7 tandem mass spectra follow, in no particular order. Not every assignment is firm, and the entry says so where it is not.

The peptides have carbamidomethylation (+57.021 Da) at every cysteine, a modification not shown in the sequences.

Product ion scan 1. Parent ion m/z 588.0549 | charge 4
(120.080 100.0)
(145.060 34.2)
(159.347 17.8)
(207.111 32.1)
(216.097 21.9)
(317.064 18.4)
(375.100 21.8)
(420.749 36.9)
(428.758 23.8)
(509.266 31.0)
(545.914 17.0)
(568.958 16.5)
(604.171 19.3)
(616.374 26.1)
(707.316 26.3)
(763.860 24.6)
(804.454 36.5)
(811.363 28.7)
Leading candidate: SGATPLYWASHGGHAPAVDTLLK (prob. 0.45); else something unlisted (prob. 0.55)
Peak identities:
y8++: 428.758
b2: 145.060
b3: 216.097
b6-H2O: 509.266

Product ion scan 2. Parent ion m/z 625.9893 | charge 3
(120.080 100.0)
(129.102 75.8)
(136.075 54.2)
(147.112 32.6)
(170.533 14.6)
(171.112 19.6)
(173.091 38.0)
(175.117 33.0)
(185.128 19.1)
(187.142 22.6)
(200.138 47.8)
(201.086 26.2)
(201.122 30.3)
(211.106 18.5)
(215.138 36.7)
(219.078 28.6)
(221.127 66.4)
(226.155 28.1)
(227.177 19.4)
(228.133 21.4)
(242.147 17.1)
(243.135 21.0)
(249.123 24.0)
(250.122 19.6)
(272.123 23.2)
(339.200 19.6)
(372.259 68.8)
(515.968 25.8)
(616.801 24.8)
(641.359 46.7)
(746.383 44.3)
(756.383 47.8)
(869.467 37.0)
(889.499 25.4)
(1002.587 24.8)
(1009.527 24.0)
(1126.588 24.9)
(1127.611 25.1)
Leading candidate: EAAIM(ox)AFGSILDGPDPKK (prob. 0.90)
Bond coverage: 8 of 17
Peak identities:
y1: 147.112
y3: 372.259
y6: 641.359
y7: 756.383
y8: 869.467
y14++: 746.383
b2: 201.086
b3: 272.123
y1-H2O: 129.102
a2: 173.091
immonium F: 120.080

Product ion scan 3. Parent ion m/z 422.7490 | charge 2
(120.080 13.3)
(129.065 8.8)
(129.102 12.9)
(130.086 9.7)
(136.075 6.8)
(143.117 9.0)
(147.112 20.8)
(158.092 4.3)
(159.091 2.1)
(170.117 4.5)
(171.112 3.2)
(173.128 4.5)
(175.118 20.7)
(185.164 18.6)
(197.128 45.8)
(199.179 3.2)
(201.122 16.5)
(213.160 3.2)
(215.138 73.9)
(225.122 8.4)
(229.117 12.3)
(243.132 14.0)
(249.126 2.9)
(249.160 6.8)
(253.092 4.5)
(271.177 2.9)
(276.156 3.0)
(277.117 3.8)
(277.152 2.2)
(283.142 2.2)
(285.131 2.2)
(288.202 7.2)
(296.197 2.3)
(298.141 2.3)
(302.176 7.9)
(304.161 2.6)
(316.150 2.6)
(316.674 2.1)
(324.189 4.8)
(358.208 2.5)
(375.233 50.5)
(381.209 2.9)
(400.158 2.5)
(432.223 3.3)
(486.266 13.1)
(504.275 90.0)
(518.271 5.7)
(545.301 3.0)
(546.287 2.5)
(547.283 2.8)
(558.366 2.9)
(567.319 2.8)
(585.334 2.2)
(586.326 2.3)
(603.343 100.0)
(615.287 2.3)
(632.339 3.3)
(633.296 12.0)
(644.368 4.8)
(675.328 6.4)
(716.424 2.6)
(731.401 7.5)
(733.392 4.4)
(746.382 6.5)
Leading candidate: LSELNLR (prob. 0.50); else QLDSLIR (prob. 0.15); else ISVLQER (prob. 0.10); else something unlisted (prob. 0.25)
More than one sequence is compatible with the scan.
Peak identities (best match):
y1: 175.118
y2: 288.202
y5: 644.368
y6: 731.401
b2: 201.122
y1-NH3: 158.092
y2-NH3: 271.177
a2: 173.128

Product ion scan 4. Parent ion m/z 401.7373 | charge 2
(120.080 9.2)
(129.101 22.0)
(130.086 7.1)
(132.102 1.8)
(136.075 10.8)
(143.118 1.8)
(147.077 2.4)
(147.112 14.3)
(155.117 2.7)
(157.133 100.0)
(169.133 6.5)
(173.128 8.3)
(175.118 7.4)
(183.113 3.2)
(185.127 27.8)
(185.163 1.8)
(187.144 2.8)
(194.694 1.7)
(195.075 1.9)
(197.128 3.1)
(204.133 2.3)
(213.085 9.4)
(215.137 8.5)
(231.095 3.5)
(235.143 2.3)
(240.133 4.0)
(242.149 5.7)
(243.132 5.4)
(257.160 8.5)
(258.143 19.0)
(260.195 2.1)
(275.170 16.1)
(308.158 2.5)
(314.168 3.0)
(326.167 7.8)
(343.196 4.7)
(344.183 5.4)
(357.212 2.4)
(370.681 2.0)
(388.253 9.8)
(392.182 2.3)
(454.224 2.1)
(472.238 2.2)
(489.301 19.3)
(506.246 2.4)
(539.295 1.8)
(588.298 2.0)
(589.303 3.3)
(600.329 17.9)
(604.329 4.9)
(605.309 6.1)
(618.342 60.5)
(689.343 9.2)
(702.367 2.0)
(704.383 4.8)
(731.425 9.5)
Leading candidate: no confident match

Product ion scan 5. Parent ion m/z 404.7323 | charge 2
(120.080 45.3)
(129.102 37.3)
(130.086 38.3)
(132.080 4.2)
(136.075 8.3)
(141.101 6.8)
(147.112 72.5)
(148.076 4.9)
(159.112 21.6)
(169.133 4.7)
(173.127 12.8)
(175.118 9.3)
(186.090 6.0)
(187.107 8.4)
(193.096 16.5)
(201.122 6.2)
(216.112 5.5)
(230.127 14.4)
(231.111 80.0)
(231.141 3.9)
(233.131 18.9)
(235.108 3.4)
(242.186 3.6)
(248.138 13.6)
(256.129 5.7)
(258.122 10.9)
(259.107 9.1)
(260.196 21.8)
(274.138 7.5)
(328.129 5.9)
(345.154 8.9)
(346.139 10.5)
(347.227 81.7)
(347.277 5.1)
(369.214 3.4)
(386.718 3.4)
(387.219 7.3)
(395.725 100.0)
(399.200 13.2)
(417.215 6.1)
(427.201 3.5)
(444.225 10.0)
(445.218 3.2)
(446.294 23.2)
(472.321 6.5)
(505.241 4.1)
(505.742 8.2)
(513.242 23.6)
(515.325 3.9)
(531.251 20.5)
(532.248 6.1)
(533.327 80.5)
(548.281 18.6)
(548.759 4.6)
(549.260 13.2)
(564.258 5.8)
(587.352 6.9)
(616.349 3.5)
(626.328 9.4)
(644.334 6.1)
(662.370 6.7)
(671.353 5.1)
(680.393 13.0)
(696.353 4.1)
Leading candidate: QFSVSLK (prob. 0.98)
Bond coverage: 6 of 6
Peak identities:
y1: 147.112
y2: 260.196
y3: 347.227
y4: 446.294
y5: 533.327
y6: 680.393
b5: 549.260
y1-H2O: 129.102
y1-NH3: 130.086
y2-H2O: 242.186
b2-H2O: 258.122
b2-NH3: 259.107
b3-H2O: 345.154
b3-NH3: 346.139
b4-H2O: 444.225
b5-H2O: 531.251
b6-H2O: 644.334
a2: 248.138
precursor-H2O++: 395.725
internal SV-CO: 159.112
internal SL-CO: 173.127
internal SV: 187.107
internal SL: 201.122
internal FS: 235.108
internal SVS-H2O: 256.129
internal SVS: 274.138
internal SVSL: 387.219
immonium F: 120.080

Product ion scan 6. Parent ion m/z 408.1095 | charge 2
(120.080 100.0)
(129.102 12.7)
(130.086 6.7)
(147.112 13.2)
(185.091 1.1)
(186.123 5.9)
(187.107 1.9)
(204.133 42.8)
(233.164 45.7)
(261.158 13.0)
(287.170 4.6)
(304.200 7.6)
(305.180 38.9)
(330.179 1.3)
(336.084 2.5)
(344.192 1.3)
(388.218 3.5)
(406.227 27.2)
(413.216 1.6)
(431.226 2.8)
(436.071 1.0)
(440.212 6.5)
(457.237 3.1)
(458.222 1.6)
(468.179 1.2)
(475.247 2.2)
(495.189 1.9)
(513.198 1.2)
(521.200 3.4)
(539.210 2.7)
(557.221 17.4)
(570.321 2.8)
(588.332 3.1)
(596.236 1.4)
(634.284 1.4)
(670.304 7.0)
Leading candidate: not identified

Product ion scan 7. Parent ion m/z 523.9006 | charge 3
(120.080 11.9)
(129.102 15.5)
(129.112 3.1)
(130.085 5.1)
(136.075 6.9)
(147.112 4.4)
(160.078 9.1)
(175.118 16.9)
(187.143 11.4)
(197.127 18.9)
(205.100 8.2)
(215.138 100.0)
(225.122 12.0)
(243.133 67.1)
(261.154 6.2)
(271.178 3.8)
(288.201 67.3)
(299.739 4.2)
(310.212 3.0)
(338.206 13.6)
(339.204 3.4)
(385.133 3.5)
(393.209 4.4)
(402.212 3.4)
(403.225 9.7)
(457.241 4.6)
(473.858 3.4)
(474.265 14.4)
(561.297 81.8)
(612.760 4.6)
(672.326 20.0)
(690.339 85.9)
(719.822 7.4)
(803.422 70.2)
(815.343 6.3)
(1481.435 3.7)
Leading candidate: unidentified

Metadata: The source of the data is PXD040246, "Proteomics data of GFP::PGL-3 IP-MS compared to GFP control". Organism: Caenorhabditis elegans. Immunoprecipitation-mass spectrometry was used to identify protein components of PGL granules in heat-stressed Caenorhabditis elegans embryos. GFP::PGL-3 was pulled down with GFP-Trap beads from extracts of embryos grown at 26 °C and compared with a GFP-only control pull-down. Protein digestion was performed with trypsin. Instrument: Orbitrap Exploris 480, HCD.